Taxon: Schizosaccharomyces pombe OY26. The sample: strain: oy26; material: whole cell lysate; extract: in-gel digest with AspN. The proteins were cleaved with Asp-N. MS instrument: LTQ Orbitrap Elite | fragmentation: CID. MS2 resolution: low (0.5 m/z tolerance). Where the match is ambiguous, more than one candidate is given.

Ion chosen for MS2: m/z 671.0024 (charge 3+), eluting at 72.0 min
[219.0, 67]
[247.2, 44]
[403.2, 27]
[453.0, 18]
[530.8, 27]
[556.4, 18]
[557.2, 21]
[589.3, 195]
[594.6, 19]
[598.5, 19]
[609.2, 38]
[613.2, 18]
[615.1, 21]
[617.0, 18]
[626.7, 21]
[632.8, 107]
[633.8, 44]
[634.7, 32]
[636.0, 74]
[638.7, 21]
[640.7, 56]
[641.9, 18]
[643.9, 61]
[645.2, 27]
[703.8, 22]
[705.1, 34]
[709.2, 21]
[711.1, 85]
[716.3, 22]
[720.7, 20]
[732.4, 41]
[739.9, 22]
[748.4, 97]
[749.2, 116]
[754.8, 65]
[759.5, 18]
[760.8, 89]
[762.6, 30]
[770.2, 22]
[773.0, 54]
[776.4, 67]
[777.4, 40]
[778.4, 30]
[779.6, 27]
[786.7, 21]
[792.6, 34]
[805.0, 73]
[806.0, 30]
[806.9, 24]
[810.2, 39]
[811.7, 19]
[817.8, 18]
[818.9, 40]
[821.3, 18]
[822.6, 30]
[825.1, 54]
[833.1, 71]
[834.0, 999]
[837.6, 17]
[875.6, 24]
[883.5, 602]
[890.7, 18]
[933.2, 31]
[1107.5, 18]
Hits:
- DMVGISRSC[Carbamidomethyl]TKWNVMVK, 99%
PTMs: carbamidomethylation on C9; Elemental formula: C85H143N25O25S3; Monoisotopic mass: 2009.9849 Da; Error: +0.2 ppm; Matched intensity: 36%; Backbone bonds with an ion: 9 of 16; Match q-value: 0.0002; Protein match: Acetolactate synthase, mitochondrial (ilv1, P36620); Organism: Schizosaccharomyces pombe; Stretches of unproven order: V3-G4, R7-T10, N13-V16
Fragment matches: 776.4 (y6+); 705.1 (y11++); 748.4 (y12++); 805.0 (y13++); 632.8 (y16+++); 247.2 (b2+); 403.2 (b4+); 1107.5 (b10+); 711.1 (b12++); 933.2 (b16++); 219.0 (a2+); 589.3 (y15+++ or b15+++); 883.5 (b15++ or y15++); 777.4 (y6+ M+1)